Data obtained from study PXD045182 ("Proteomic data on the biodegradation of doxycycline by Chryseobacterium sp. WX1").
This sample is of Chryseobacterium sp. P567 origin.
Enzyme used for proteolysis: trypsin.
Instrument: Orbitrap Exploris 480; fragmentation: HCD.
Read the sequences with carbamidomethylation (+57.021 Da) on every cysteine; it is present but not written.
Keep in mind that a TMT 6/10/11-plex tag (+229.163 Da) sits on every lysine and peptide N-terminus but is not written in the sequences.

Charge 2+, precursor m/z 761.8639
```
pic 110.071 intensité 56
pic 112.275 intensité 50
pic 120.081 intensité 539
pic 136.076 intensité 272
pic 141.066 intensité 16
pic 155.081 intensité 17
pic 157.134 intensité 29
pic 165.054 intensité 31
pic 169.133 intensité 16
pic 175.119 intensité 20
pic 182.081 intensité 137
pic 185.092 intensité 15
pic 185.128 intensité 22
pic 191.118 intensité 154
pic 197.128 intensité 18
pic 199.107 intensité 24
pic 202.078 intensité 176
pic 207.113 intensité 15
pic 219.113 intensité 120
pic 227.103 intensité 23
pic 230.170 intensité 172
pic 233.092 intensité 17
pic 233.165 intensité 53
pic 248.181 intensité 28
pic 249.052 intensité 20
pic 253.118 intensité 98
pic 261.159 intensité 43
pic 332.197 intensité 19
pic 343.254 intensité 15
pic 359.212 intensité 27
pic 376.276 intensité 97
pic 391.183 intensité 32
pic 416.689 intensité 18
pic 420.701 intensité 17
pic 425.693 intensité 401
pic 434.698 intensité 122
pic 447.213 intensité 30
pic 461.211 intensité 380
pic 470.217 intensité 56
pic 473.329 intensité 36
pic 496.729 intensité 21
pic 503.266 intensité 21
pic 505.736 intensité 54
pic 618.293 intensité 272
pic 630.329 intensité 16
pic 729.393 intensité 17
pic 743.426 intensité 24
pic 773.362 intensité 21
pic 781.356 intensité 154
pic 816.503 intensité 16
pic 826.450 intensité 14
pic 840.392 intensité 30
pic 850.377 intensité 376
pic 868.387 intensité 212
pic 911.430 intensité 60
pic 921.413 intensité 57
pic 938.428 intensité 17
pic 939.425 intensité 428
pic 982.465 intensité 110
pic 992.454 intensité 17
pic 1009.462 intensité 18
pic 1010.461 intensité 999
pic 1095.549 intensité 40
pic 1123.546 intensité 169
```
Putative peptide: EGSDYSAAIFAY, 0.99
Elemental formula: C67[13C]4H100N13[15N]O23
Error: -3.8 ppm
Explained intensity: 70%
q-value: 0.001
Specificity: one end was not made by the enzyme
Order not fixed by the main ion series: G2-S3
What each peak is:
```
pic 110.071 intensité 56 ?
pic 112.275 intensité 50 ?
pic 120.081 intensité 539 imm F
pic 136.076 intensité 272 imm Y
pic 141.066 intensité 16 ?
pic 155.081 intensité 17 ?
pic 157.134 intensité 29 int AI-CO
pic 165.054 intensité 31 ?
pic 169.133 intensité 16 ?
pic 175.119 intensité 20 ?
pic 182.081 intensité 137 y1
pic 185.092 intensité 15 ?
pic 185.128 intensité 22 int AI
pic 191.118 intensité 154 int FA-CO
pic 197.128 intensité 18 ?
pic 199.107 intensité 24 ?
pic 202.078 intensité 176 ?
pic 207.113 intensité 15 ?
pic 219.113 intensité 120 int FA
pic 227.103 intensité 23 ?
pic 230.170 intensité 172 tag ion
pic 233.092 intensité 17 ?
pic 233.165 intensité 53 int IF-CO
pic 248.181 intensité 28 ?
pic 249.052 intensité 20 ?
pic 253.118 intensité 98 y2
pic 261.159 intensité 43 int IF
pic 332.197 intensité 19 int AIF
pic 343.254 intensité 15 ?
pic 359.212 intensité 27 b1
pic 376.276 intensité 97 ?
pic 391.183 intensité 32 ?
pic 416.689 intensité 18 ?
pic 420.701 intensité 17 ?
pic 425.693 intensité 401 ?
pic 434.698 intensité 122 ?
pic 447.213 intensité 30 ?
pic 461.211 intensité 380 ?
pic 470.217 intensité 56 ?
pic 473.329 intensité 36 ?
pic 496.729 intensité 21 ?
pic 503.266 intensité 21 b3
pic 505.736 intensité 54 ?
pic 618.293 intensité 272 b4
pic 630.329 intensité 16 ?
pic 729.393 intensité 17 ?
pic 743.426 intensité 24 ?
pic 773.362 intensité 21 ?
pic 781.356 intensité 154 b5
pic 816.503 intensité 16 ?
pic 826.450 intensité 14 ?
pic 840.392 intensité 30 a6
pic 850.377 intensité 376 b6-H2O
pic 868.387 intensité 212 b6
pic 911.430 intensité 60 a7
pic 921.413 intensité 57 b7-H2O
pic 938.428 intensité 17 ?
pic 939.425 intensité 428 b7
pic 982.465 intensité 110 a8
pic 992.454 intensité 17 b8-H2O
pic 1009.462 intensité 18 ?
pic 1010.461 intensité 999 b8
pic 1095.549 intensité 40 a9
pic 1123.546 intensité 169 b9
```